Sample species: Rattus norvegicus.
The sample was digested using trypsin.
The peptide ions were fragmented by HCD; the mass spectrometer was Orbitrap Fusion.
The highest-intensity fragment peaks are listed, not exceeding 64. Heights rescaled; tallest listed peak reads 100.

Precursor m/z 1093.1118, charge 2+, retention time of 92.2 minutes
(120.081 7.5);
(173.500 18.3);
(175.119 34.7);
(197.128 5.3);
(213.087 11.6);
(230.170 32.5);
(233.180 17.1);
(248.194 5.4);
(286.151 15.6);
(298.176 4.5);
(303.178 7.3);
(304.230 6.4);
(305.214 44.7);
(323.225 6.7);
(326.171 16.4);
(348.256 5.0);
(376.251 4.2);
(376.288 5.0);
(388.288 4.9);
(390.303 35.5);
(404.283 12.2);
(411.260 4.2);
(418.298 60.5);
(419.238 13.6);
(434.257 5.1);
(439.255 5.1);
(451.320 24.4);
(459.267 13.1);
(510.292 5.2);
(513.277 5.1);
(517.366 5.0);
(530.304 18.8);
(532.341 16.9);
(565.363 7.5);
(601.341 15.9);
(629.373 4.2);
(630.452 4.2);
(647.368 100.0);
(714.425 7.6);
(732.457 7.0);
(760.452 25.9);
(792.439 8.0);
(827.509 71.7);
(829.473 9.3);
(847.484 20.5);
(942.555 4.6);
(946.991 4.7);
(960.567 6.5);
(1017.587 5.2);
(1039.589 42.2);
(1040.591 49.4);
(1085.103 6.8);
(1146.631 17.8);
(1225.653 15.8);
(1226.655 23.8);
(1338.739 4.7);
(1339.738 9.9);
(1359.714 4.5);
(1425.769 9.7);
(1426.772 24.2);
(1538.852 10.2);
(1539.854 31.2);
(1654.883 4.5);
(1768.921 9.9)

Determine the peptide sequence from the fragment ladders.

Precursor: m/z 1093.1118; charge: 2+; neutral mass: 2184.209 Da.

y series, read from the C-terminus, beginning at water plus a proton (19.018):
y1 175.119: +156.101 = R
y2 303.178: +128.059 = Q
y ion 459.267: +156.089 = possibly R, or G + V (order not shown)
y ion 530.304: +71.037 = A
y ion 601.341: +71.037 = A
y ion 714.425: +113.084 = L/I
y ion 827.509: +113.084 = L/I
y ion 1039.589: +212.080 = possibly D + P (order not shown)
y ion 1225.653: +186.064 = possibly W, or A + D, or E + G (order not shown)
y ion 1338.739: +113.086 = L/I
y ion 1425.769: +87.030 = S
y ion 1538.852: +113.083 = L/I
From the last y ion up to MH+: 646.36 = a stretch of undetermined residues

The b ladder begins at 1.007 (a proton) and is read from the N-terminus:
b1 418.298: +417.291 = L/I with the terminal +304.21
b2 532.341: +114.043 = N
b3 647.368: +115.027 = D
b4 760.452: +113.084 = L/I
b5 847.484: +87.032 = S
b6 960.567: +113.083 = L/I
b7 1017.587: +57.020 = G
b8 1146.631: +129.044 = E

What the steps support is (tmtpro)-LNDLSLGE<212.080>LLAA<156.089>QR; they leave the rest open. Leu and Ile weigh the same, so both are written L.

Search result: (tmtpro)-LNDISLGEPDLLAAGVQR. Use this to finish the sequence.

212.080 = PD (calculated 212.080)
156.089 = GV (calculated 156.090)
Peptide mass: 2184.207 Da (calculated).

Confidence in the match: 0.99
What each peak is: 175.119 = y1, 303.178 = y2, 459.267 = y4, 530.304 = y5, 601.341 = y6, 714.425 = y7, 827.509 = y8, 1039.589 = y10, 1225.653 = y12, 1338.739 = y13, 1425.769 = y14, 1538.852 = y15, 418.298 = b1, 532.341 = b2, 647.368 = b3, 760.452 = b4, 847.484 = b5, 960.567 = b6, 1017.587 = b7, 1146.631 = b8, 286.151 = y2-NH3, 513.277 = y5-NH3, 829.473 = b5-H2O, 1226.655 = b9-NH3, 390.303 = a1, 732.457 = a4, 213.087 = PD internal, 326.171 = PDL internal, 439.255 = PDLL internal, 510.292 = PDLLA internal, 305.214 = whole tag, 1040.591 = y10+i